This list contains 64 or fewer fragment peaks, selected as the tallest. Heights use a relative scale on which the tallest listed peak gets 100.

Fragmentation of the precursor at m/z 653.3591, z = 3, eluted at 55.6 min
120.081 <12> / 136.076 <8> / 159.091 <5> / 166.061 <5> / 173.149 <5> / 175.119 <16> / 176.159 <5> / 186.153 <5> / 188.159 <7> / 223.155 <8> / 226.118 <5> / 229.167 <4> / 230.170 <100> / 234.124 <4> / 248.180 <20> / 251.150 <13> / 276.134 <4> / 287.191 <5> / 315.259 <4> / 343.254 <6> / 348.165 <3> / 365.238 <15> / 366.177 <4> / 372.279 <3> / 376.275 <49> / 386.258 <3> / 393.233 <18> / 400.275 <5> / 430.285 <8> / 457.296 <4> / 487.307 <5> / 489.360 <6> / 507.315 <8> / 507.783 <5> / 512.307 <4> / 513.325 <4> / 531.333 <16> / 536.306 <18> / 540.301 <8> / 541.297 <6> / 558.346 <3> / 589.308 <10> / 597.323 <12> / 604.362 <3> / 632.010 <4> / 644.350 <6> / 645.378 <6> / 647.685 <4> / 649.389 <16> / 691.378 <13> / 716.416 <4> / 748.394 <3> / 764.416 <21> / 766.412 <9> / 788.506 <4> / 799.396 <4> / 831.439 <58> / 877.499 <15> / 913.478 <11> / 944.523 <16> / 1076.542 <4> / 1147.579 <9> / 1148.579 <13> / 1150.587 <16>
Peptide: [TMT6plex]-GIGTSADIHLDIC[Carbamidomethyl]K[TMT6plex] (0.90)
Mods: a TMT 6/10/11-plex tag on the N-terminus, carbamidomethylation on C13 and a TMT 6/10/11-plex tag on K14 | Formula: C79[13C]8H146N20[15N]2O26S | Theoretical neutral mass: 1957.0708 Da | Measured neutral mass: 1957.055 Da | Cleavage: one end was not made by the enzyme
Identified fragments: 230.17: intact tag; 831.44: b7; 376.28: y1; 764.42: y4; 536.31: y2; 944.52: b8; 649.39: y3; 877.50: y5; 645.38: b5; 541.30: b9²⁺; 507.78: y6²⁺; 287.19: b1; 400.28: b2; 366.18: internal DIH; 457.30: b3; 716.42: b6; 647.69: prec-NH3³⁺; 558.35: b4; 372.28: a2

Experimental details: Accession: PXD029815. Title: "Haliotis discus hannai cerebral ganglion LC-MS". organism=Haliotis discus hannai. The study asks why abalone movement behaviour differs between day and night. Cerebral ganglia of Haliotis discus hannai were collected at midnight (group D) and noon (group L) and compared by TMT quantitative proteomics; the labelled peptide mix was fractionated into 10 fractions, each run once. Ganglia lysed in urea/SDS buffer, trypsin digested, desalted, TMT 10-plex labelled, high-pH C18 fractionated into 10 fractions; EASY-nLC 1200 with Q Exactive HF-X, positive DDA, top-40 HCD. Recorded for this sample: run type: fraction series; material: cerebral ganglion; time of day: 00:00 (group D) and 12:00 (group L) mixed in TMT set. The protein sample was treated with trypsin for digestion. The spectra were recorded with HCD fragmentation.